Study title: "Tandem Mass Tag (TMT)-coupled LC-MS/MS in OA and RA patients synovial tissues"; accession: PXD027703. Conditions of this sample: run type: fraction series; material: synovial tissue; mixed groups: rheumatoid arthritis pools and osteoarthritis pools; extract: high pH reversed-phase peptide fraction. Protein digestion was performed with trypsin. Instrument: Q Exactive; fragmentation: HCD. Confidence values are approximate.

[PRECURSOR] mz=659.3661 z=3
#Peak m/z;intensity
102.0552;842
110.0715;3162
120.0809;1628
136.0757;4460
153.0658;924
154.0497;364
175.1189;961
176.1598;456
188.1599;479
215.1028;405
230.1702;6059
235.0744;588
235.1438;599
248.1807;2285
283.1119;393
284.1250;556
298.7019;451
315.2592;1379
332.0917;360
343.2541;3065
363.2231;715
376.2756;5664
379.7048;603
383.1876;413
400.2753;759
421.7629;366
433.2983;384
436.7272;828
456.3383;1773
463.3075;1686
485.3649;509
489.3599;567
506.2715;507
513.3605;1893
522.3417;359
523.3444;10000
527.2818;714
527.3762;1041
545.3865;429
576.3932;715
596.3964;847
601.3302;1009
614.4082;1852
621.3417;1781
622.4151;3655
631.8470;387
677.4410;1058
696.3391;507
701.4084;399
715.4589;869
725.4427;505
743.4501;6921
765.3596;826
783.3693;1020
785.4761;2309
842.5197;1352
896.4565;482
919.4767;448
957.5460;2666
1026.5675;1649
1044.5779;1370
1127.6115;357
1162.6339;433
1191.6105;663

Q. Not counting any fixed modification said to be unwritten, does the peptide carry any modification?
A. Yes, the following: a TMT 6/10/11-plex tag on the N-terminus, oxidation on M9 and a TMT 6/10/11-plex tag on K13.

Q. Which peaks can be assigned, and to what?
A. Imm-E = 102.0552, Imm-F = 120.0809, Imm-Y = 136.0757, internal VD = 215.1028, cleaved tag = 230.1702, internal SM(+15.99) = 235.0744, a1 = 315.2592, b1 = 343.2541, y1 = 376.2756, b2 = 400.2753, a3 = 485.3649, b3 = 513.3605, y2 = 523.3444, b4-H2O = 596.3964, b4 = 614.4082, y3 = 622.4151, a5 = 715.4589, b5-H2O = 725.4427, b5 = 743.4501, y4 = 785.4761, b6 = 842.5197, b7 = 957.5460, b8-H2O = 1026.5675, b8 = 1044.5779, b9-CH4SO = 1127.6115, b9 = 1191.6105

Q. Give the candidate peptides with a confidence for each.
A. (+229.16)-LGLTEVDSM(+15.99)YVFK(+229.16)
Confidence: very high, 99%

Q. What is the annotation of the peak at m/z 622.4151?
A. The peak at m/z 622.4151 is y3: the last 3 residues (VFK), charge 1+.